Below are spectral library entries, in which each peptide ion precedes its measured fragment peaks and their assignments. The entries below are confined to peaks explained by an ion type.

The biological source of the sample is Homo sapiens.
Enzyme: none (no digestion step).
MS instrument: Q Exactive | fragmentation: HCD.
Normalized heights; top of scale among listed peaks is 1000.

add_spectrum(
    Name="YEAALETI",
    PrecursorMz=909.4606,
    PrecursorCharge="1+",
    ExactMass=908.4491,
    mz=[86.0970, 364.1502, 435.1871, 136.0757, 385.2083, 548.2731, 293.1133, 520.2779, 891.4387, 233.1496, 677.3133, 215.1392, 344.1819, 265.1208, 132.1020, 272.1242, 256.1654],
    height=[1000, 994, 883, 588, 587, 469, 466, 397, 383, 353, 329, 326, 309, 307, 269, 262, 215],
    ann=["imm(L/I)", "b3", "b4", "imm(Y)", "EAAL internal", "b5", "b2", "a5", "precursor-18", "y2", "b6", "y2-18", "y3-18", "a2", "y1", "EAA internal", "AAL internal"]
)
Probability: 90%
Alternatives: YEALAETL (prob. 5%)

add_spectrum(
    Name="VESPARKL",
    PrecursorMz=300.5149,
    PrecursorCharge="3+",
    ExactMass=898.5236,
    mz=[72.0815, 292.6974, 86.0970, 391.7292, 584.3882, 336.2136, 70.0658, 201.1231, 487.3354, 102.0553, 400.7350, 84.0814, 132.1019, 84.0450, 229.1180],
    height=[1000, 382, 379, 248, 231, 170, 154, 93, 90, 70, 61, 57, 54, 48, 45],
    ann=["imm(V)", "y5^2+", "imm(L/I)", "y7-18^2+", "y5", "y6^2+", "imm(P)", "a2", "y4", "imm(E)", "y7^2+", "imm(K-17)", "y1", "imm(E-18)", "b2"]
)
Probability: 99%

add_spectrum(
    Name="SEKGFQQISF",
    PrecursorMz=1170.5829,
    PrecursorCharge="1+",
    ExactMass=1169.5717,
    mz=[918.4678, 805.3823, 677.3251, 954.5041, 1005.5002, 901.4427, 1153.5592, 890.4740, 549.2672, 1152.5780, 788.3580, 900.4550, 660.2999, 604.3097, 622.3215, 257.1245, 787.3736, 84.0814, 987.4919, 333.1563, 988.4764, 521.2714],
    height=[1000, 418, 369, 342, 332, 238, 230, 227, 164, 162, 161, 153, 152, 113, 94, 94, 93, 87, 71, 71, 63, 62],
    ann=["b8", "b7", "b6", "y8", "b9", "b8-17", "precursor-17", "a8", "b5", "precursor-18", "b7-17", "b8-18", "b6-17", "y5-18", "y5", "QQ internal", "b7-18", "imm(K-17)", "b9-18", "GFQ internal", "b9-17", "a5"]
)
Probability: 99%